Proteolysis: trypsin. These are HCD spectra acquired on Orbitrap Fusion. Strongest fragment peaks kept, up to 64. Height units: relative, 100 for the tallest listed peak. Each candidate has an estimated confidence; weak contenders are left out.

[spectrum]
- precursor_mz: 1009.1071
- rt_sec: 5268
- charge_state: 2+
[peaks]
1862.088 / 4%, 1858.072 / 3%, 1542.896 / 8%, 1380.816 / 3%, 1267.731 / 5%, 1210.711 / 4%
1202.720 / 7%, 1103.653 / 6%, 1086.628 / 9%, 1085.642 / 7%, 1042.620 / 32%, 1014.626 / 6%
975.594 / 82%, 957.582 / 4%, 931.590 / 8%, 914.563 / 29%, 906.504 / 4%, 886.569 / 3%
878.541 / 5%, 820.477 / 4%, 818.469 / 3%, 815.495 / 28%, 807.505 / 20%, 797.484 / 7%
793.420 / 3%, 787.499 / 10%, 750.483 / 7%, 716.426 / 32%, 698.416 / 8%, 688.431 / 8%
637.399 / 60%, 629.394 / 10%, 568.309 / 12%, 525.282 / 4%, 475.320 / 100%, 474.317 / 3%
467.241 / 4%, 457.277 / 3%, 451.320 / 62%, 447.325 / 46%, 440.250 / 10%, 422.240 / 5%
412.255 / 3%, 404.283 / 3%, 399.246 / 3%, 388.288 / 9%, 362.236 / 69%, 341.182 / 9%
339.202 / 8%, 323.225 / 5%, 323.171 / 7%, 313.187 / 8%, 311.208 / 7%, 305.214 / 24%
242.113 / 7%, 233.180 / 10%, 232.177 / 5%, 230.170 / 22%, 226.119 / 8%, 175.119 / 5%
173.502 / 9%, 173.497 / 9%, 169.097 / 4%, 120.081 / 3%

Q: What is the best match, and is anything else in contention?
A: (tmtpro)-GLPGSVVQPAGIWK(tmtpro)
Confidence: 0.99
Next best: n/a

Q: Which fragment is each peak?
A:
y1	451.320
y2	637.399
y3	750.483
y4	807.505
y5	878.541
y6	975.594
y7	1103.653
y8	1202.720
y12	1542.896
b1	362.236
b2	475.320
b4	629.394
b5	716.426
b6	815.495
b7	914.563
b8	1042.620
b10	1210.711
b11	1267.731
b12	1380.816
y7-NH3	1086.628
b5-H2O	698.416
b6-H2O	797.484
a2	447.325
a5	688.431
a6	787.499
a7	886.569
a8	1014.626
internal PA	169.097
internal QP	226.119
internal PGS	242.113
internal PAGI	339.202
internal PGSV	341.182
internal PGSVV	440.250
internal PAGIW	525.282
internal PGSVVQ	568.309
whole tag	305.214

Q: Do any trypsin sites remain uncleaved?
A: Missed sites: 0.

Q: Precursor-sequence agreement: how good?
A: The error is -1.0 ppm, given a calculated m/z of 1009.1081.

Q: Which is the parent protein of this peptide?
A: Dol-P-Man:Man(5)GlcNAc(2)-PP-Dol alpha-1,3-mannosyltransferase (Alg3, F1M8K7), residues 9 to 22 (shared; other genes: 1).